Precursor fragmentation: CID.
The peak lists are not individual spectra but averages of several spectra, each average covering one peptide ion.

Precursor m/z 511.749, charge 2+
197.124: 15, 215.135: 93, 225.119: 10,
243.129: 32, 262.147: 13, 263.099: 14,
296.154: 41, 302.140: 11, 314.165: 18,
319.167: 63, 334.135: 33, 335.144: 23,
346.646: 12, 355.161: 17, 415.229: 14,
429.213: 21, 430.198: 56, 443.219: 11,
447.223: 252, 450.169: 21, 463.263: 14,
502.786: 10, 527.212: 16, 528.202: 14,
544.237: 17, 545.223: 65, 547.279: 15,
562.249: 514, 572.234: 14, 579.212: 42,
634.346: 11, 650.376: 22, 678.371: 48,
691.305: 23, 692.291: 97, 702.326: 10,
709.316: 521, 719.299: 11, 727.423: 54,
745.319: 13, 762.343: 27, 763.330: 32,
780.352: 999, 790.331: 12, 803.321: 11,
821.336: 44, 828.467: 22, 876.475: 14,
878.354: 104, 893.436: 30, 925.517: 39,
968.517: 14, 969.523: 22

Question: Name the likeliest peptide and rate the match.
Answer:
1. EIAFDQGSR (high)

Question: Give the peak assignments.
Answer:
y2 262.147
y3 319.167
y4 447.223
y5 562.249
y6 709.316
y6++ 355.161
y7 780.352
y8 893.436
b2 243.129
b3 314.165
y3-NH3 302.140
y4-H2O 429.213
y4-NH3 430.198
y5-H2O 544.237
y5-NH3 545.223
y6-H2O 691.305
y6-NH3 692.291
y6-NH3++ 346.646
y7-H2O 762.343
y7-NH3 763.330
b2-H2O 225.119
b3-H2O 296.154
b4-H2O 443.219
a2 215.135
int FD 263.099
int AFD 334.135

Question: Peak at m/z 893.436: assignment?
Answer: The ion y8 gives the peak at m/z 893.436; it corresponds to the last 8 residues (IAFDQGSR), charge 1+.

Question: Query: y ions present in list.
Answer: y2, y3, y4, y5, y6, y7 and y8.

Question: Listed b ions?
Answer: b2 and b3.